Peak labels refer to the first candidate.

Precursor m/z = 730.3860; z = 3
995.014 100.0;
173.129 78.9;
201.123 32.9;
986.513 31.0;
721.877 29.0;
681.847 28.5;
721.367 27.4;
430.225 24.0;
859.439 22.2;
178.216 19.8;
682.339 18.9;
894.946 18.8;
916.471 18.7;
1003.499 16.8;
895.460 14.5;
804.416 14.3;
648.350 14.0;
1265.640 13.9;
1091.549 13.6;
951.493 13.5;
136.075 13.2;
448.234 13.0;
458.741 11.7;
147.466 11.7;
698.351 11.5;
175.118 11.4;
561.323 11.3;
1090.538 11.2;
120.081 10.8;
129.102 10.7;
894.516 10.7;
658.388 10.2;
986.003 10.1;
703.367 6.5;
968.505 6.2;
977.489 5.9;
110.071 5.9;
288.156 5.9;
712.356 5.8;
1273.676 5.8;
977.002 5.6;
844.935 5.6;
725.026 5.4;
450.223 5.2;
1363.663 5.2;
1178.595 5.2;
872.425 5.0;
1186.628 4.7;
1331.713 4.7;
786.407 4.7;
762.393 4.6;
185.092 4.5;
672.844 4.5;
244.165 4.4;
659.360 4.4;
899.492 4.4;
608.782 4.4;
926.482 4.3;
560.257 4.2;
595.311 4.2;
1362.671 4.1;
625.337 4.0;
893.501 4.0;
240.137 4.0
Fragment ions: y1 +R 175.118, y3 +LC[+57.0215] 448.234, y4 +I 561.323, y5 +S 648.350, y6 +N 762.393, y7 +P 859.439, y7^2+ 430.225, y8 +G 916.471, y8^2+ 458.741, y9 +S 1003.499, y10 +S 1090.538, y19^2+ 995.014, b2 +IS 201.123, b9 899.492, b10 +S 986.513, b12 +LS 1186.628, b13 +S 1273.676, y8-17^2+ 450.223, y19-18^2+ 986.003, b10-18 968.505, a2 173.129, internal-SSL 288.156, y10 M+1 1091.549
Proposed sequence: ISLTRPGSSSLSSGPNSILC[+57.0215]R
How sure: confident
Elemental formula: C90H157N29O32S; Matched intensity: 54%; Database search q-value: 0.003; Peptide ends: one end was not made by the enzyme; Order not shown by the fragments: I1-S2, L3-S9, L19-C20

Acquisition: The sample: run type: standard; material: synthetic tryptic peptide pool. Note that the data were acquired on Orbitrap Fusion ETD with HCD fragmentation. These are synthetic peptides, not a digest.